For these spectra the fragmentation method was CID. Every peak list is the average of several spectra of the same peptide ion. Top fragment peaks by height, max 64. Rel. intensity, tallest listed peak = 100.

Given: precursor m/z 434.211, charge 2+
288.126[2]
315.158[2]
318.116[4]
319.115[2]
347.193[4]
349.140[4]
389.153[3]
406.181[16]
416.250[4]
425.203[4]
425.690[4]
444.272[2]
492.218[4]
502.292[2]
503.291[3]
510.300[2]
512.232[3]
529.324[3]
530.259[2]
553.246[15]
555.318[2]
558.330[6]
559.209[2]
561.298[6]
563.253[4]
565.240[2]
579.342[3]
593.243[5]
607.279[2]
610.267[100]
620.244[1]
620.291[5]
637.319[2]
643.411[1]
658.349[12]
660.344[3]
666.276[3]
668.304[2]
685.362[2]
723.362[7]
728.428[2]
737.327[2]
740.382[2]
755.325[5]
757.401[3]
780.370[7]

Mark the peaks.
406.181 (y3 +AC(+57.02)R), 553.246 (y4 +F), 610.267 (y5 +G), 780.370 (y7 +GI), 315.158 (b4), 318.116 (y2-17), 389.153 (y3-17), 593.243 (y5-17), 425.203 (parent-18^2+), 425.690 (parent-17^2+)

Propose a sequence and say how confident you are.
1) SGIGFAC(+57.02)R [0.99]

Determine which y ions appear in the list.
y3, y4, y5 and y7.